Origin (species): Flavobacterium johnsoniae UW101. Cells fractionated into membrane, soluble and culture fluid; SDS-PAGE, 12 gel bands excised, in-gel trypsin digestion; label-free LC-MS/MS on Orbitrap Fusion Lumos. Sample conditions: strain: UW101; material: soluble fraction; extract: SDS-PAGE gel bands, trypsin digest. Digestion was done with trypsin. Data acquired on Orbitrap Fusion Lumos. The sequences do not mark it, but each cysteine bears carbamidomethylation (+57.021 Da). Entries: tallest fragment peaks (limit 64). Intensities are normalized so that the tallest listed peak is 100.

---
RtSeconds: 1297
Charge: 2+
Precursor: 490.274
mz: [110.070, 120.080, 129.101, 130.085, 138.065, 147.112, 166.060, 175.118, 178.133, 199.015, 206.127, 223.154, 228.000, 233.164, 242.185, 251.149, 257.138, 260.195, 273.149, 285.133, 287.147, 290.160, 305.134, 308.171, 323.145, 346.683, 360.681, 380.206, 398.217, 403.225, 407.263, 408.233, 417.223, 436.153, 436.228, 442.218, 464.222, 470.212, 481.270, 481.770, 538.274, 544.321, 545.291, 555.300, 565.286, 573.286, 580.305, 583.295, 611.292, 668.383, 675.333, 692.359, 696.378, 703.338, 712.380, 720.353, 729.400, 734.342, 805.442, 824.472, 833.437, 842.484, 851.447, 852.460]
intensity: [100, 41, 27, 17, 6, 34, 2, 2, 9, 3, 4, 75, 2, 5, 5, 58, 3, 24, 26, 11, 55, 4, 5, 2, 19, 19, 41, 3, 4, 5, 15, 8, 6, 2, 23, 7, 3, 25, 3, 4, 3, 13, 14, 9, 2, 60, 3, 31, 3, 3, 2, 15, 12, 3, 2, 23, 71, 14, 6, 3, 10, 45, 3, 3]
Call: HLGQHFLK
Confidence in the match: 0.99
Mods: none | Elemental formula: C46H70N14O10 | Matched intensity: 81% | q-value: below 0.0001 | Source protein: Ribosomal RNA small subunit methyltransferase A (rsmA, A5FLP4) | Position in protein: 9-16 | Organism: Flavobacterium johnsoniae | Observed mass: 978.533 Da | Order not shown by the fragments: none
Ions assigned: imm H (110.070), imm F (120.080), y1-H2O (129.101), y1-NH3 (130.085), y1 (147.112), a2 (223.154), y2-H2O (242.185), b2 (251.149), internal-HF-CO (257.138), y2 (260.195), internal-HF (285.133), b5++ (287.147), b3-H2O (290.160), b3 (308.171), internal-GQH (323.145), b6++ (360.681), internal-HFL (398.217), y3 (407.263), a4 (408.233), b7++ (417.223), b4 (436.228), internal-GQHF (470.212), precursor-H2O++ (481.270), y4 (544.321), a5 (545.291), b5 (573.286), a6 (692.359), y6-NH3 (712.380), b6 (720.353), y6 (729.400), a7 (805.442), b7 (833.437), y7 (842.484)